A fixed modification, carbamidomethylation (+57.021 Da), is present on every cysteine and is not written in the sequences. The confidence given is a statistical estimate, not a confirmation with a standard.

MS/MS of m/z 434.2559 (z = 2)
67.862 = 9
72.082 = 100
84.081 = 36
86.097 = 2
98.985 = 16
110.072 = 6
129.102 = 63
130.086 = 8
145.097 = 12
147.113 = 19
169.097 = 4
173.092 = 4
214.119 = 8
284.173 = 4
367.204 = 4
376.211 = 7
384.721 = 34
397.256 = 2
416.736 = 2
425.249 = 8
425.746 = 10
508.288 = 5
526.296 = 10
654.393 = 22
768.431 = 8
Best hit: VNKELHK
Confidence in the match: 0.99
Chemical formula: C38H66N12O11 | Calculated mass: 866.4974 Da | Explained intensity: 87% | Cleavages seen: 6 of 6 | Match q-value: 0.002 | Specificity: one end was not made by the enzyme | Order not fixed by the main ion series: none
Fragment assignments: 72.082 (Imm-V) | 84.081 (Imm-K-NH3) | 86.097 (Imm-L/I) | 110.072 (Imm-H) | 129.102 (y1-H2O) | 130.086 (y1-NH3) | 147.113 (y1) | 214.119 (b2) | 284.173 (y2) | 376.211 (y6-NH3^2) | 384.721 (y6^2) | 397.256 (y3) | 425.249 (p-H2O^2) | 425.746 (p-NH3^2) | 508.288 (y4-H2O) | 526.296 (y4) | 654.393 (y5) | 768.431 (y6)

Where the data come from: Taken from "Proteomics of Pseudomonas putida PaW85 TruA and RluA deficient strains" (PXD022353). Material from Pseudomonas putida KT2440 was analysed. Recorded for this sample: strain: PaW85 (KT2440 isogenic); material: whole cells; genotype: wild type; medium: M9 glucose + casamino acids; time: mid-log phase. Enzyme: trypsin. The measurements were made on LTQ Orbitrap XL.